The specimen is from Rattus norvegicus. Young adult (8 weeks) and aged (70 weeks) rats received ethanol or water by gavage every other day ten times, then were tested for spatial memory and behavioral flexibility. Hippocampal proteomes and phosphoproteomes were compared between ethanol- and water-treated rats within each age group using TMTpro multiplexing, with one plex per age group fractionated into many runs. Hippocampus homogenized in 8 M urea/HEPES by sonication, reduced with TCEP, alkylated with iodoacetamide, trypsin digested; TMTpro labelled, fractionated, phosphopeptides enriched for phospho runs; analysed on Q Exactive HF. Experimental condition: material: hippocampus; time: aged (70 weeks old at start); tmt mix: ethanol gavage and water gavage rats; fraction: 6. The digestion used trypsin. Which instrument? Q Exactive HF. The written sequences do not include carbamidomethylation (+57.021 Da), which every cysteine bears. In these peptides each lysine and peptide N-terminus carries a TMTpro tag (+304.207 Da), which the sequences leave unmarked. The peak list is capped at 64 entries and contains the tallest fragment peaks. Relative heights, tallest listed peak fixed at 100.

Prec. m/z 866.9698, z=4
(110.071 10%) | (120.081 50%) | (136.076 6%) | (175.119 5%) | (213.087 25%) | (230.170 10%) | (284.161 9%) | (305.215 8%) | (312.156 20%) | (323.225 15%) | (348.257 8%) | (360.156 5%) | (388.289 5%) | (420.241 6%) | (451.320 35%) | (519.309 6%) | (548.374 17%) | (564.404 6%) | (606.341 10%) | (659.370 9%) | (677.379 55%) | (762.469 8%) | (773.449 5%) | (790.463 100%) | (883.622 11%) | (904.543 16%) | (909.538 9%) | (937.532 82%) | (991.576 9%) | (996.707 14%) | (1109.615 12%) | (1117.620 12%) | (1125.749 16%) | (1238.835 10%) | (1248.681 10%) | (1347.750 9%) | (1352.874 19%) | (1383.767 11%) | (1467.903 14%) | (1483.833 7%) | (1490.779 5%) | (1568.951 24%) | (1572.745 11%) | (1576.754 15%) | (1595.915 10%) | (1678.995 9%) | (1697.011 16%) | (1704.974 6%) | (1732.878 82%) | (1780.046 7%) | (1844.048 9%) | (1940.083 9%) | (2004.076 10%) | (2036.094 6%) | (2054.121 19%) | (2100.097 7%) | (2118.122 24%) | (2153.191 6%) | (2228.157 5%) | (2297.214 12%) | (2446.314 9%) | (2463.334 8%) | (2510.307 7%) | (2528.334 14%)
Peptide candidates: {"DVSALFPDVVNCM[Oxidation]QTDNLELKK": "99%"}
Modified residues: oxidation on M13
Calculated monoisotopic mass: 3463.8513 Da
Backbone bonds with an ion: 19 of 21
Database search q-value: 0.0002
From protein: AP-1 complex subunit beta-1 (Ap1b1, P52303)
Position in protein: 46-67
Taxon: Rattus norvegicus
Observed mass: 3463.850 Da
Order not shown by the fragments: P7-V9
Assigned peaks:
(110.071 10%) ? | (120.081 50%) immonium F | (136.076 6%) ? | (175.119 5%) ? | (213.087 25%) PD internal | (230.170 10%) ? | (284.161 9%) ? | (305.215 8%) intact tag | (312.156 20%) PDV internal | (323.225 15%) ? | (348.257 8%) ? | (360.156 5%) FPD internal | (388.289 5%) ? | (420.241 6%) b1 | (451.320 35%) y1 | (519.309 6%) b2 | (548.374 17%) ? | (564.404 6%) ? | (606.341 10%) b3 | (659.370 9%) b4-18 | (677.379 55%) b4 | (762.469 8%) a5 | (773.449 5%) ? | (790.463 100%) b5 | (883.622 11%) y2 | (904.543 16%) ? | (909.538 9%) a6 | (937.532 82%) b6 | (991.576 9%) ? | (996.707 14%) y3 | (1109.615 12%) ? | (1117.620 12%) ? | (1125.749 16%) y4 | (1238.835 10%) y5 | (1248.681 10%) b9 | (1347.750 9%) b10 | (1352.874 19%) y6 | (1383.767 11%) ? | (1467.903 14%) y7 | (1483.833 7%) ? | (1490.779 5%) ? | (1568.951 24%) y8 | (1572.745 11%) ? | (1576.754 15%) ? | (1595.915 10%) ? | (1678.995 9%) y9-18 | (1697.011 16%) y9 | (1704.974 6%) ? | (1732.878 82%) ? | (1780.046 7%) y10-64 | (1844.048 9%) y10 | (1940.083 9%) y11-64 | (2004.076 10%) y11 | (2036.094 6%) ? | (2054.121 19%) y12-64 | (2100.097 7%) y12-18 | (2118.122 24%) y12 | (2153.191 6%) y13-64 | (2228.157 5%) ? | (2297.214 12%) ? | (2446.314 9%) ? | (2463.334 8%) ? | (2510.307 7%) y16-18 | (2528.334 14%) y16